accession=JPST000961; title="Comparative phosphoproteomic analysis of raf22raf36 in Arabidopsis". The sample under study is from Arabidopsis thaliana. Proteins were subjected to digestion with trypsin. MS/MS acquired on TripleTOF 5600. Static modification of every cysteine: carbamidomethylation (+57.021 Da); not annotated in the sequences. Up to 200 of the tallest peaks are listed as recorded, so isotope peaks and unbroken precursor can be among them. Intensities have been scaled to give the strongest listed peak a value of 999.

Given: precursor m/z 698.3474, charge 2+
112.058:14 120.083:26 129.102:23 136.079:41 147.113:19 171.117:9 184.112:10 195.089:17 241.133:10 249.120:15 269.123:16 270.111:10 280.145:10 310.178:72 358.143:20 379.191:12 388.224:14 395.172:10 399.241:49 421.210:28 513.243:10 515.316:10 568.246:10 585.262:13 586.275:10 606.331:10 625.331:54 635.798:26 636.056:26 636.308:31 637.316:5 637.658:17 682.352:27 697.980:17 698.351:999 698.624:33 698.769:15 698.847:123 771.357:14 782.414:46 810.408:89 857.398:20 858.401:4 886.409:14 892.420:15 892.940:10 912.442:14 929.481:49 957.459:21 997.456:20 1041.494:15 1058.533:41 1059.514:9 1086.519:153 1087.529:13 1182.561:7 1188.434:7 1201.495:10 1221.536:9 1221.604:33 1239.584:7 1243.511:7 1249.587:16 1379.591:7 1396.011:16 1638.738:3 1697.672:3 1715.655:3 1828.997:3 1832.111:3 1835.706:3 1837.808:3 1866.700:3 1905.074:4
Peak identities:
m/z 120.083: immonium F
m/z 129.102: y1-H2O
m/z 147.113: y1
m/z 269.123: b2-NH3
m/z 310.178: y2
m/z 399.241: b3
m/z 421.210: y3-H2O
m/z 568.246: int QFEY
m/z 586.275: y4
m/z 625.331: b5
m/z 682.352: b6
m/z 698.351: precursor^2
m/z 698.847: precursor^2 iso1
m/z 771.357: y6
m/z 782.414: a7
m/z 810.408: b7
m/z 929.481: a8
m/z 957.459: b8
m/z 997.456: y8
m/z 1058.533: a9
m/z 1086.519: b9
m/z 1087.529: b9 iso1
m/z 1221.604: y10-H2O
m/z 1239.584: y10
m/z 1249.587: b10
Proposed peptide: RELPEGQFEYK
Est. probability: 99%
Also possible: none in contention
Mods: none | Chemical formula: C63H94N16O20 | Calculated mass: 1394.6830 Da | Bonds covered: 8 of 10 | Measured neutral mass: 1394.680 Da | Stretches of unproven order: E2-L3, P4-E5